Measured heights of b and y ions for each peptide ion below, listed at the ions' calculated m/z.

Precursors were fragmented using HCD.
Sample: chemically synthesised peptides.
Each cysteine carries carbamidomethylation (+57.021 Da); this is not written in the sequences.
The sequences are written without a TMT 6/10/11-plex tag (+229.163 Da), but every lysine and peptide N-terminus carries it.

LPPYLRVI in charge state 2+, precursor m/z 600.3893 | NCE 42
132.102 (2) y1
231.170 (15) y2
343.254 (87) b1
380.739 (8) y6 2+
387.271 (6) y3
429.266 (5) y7 2+
440.307 (11) b2
485.308 (11) b6 2+
500.355 (7) y4
663.419 (8) y5
700.423 (20) b4
760.472 (29) y6
813.507 (5) b5
857.524 (100) y7

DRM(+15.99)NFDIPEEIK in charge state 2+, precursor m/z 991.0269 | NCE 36
345.197 (11) b1
376.276 (68) y1
489.360 (35) y2
501.298 (15) b2
512.740 (1) b6 2+
618.402 (23) y3
682.329 (3) b9 2+
746.851 (3) b10 2+
747.445 (4) y4
818.932 (9) y11 2+
844.498 (81) y5
957.582 (100) y6
1024.472 (30) b6
1072.609 (7) y7
1137.556 (5) b7
1219.677 (4) y8
1333.720 (7) y9
1363.651 (3) b9
1492.694 (3) b10

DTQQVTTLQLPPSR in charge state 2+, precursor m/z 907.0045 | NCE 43
175.119 (46) y1
262.151 (4) y2
345.197 (87) b1
359.204 (18) y3
446.245 (38) b2
456.257 (100) y4
569.341 (15) y5
574.303 (58) b3
697.399 (7) y6
702.362 (80) b4
801.430 (31) b5
810.483 (5) y7
902.478 (13) b6
911.531 (4) y8
1003.526 (9) b7
1012.579 (8) y9
1111.647 (6) y10
1239.706 (4) y11

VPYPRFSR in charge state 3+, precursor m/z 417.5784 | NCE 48
175.119 (22) y1
262.151 (7) y2
329.239 (100) b1
331.690 (6) y5 2+
409.219 (8) y3
413.222 (1) y6 2+
426.291 (3) b2
461.748 (4) y7 2+
589.355 (2) b3

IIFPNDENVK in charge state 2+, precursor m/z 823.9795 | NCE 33
343.254 (100) b1
376.276 (49) y1
456.338 (94) b2
475.344 (14) y2
522.780 (11) y7 2+
589.387 (17) y3
596.314 (6) y8 2+
603.407 (69) b3
718.430 (26) y4
814.502 (3) b5
833.457 (6) y5
929.529 (14) b6
947.500 (6) y6
1044.552 (51) y7
1058.572 (3) b7
1172.615 (3) b8
1191.621 (20) y8
1304.705 (14) y9

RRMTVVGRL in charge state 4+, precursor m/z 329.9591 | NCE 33
132.102 (3) y1
181.462 (15) b2 3+
193.639 (2) b1 2+
225.142 (3) b3 3+
258.825 (22) b4 3+
271.690 (8) b2 2+
272.184 (2) y5 2+
288.203 (2) y2
291.848 (5) b5 3+
324.871 (3) b6 3+
337.210 (5) b3 2+
343.878 (6) b7 3+
345.224 (100) y3
386.271 (2) b1
387.734 (14) b4 2+
388.228 (8) y7 2+
395.912 (3) b8 3+
437.268 (9) b5 2+
444.293 (72) y4
466.279 (2) y8 2+
486.802 (2) b6 2+
515.313 (8) b7 2+
543.361 (12) y5
644.409 (5) y6
775.449 (2) y7

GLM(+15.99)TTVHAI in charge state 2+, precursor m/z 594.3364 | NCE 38
132.102 (5) y1
203.139 (9) y2
287.192 (5) b1
340.198 (70) y3
400.276 (15) b2
439.266 (7) y4
493.271 (55) b7 2+
528.789 (11) b8 2+
540.314 (3) y5
547.311 (14) b3
648.359 (15) b4
749.406 (78) b5
848.475 (100) b6

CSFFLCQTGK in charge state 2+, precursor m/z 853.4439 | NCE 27
376.276 (38) y1
390.201 (80) b1
433.297 (59) y2
477.233 (48) b2
534.345 (54) y3
624.301 (60) b3
662.403 (35) y4
771.370 (70) b4
822.434 (100) y5
884.454 (71) b5
935.518 (53) y6
1044.484 (26) b6
1082.587 (41) y7
1172.543 (26) b7
1229.655 (16) y8
1273.591 (12) b8
1316.687 (39) y9